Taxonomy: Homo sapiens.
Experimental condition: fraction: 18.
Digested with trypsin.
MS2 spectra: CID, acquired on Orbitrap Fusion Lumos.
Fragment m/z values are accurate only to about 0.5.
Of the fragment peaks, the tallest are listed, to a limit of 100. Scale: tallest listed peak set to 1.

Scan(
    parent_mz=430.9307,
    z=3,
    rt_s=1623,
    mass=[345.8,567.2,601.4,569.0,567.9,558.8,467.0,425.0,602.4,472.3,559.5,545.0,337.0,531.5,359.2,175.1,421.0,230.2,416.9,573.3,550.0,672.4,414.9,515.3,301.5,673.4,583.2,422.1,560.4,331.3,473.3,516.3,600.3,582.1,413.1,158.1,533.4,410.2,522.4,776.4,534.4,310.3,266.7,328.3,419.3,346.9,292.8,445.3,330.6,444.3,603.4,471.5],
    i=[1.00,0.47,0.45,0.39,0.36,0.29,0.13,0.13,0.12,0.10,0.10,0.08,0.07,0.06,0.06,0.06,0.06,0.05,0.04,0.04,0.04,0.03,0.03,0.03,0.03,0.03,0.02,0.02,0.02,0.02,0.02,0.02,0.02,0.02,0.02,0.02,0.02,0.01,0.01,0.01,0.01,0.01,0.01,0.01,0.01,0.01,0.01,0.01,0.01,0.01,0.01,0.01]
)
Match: (tmt)-EIEASK(tmt)R (prob. 99%)
Mass error: -0.5 ppm | Share of listed intensity explained: 51% | Cleavages seen: 5 of 6 | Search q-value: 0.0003 | Protein: Large ribosomal subunit protein bL19m (MRPL19, P49406) | Position in protein: 285-291 | Taxon: Homo sapiens | Precursor neutral mass: 1289.770 Da | Stretches of unproven order: S5-K6
Explained peaks: 175.1 [y1], 345.8 [y4++], 359.2 [b1], 425.0 [precursor-H2O+++], 467.0 [y6++], 472.3 [b2], 473.3 [b2 iso1], 515.3 [y2-NH3], 550.0 [b6-H2O++], 558.8 [b6++], 573.3 [a3], 601.4 [b3], 672.4 [b4]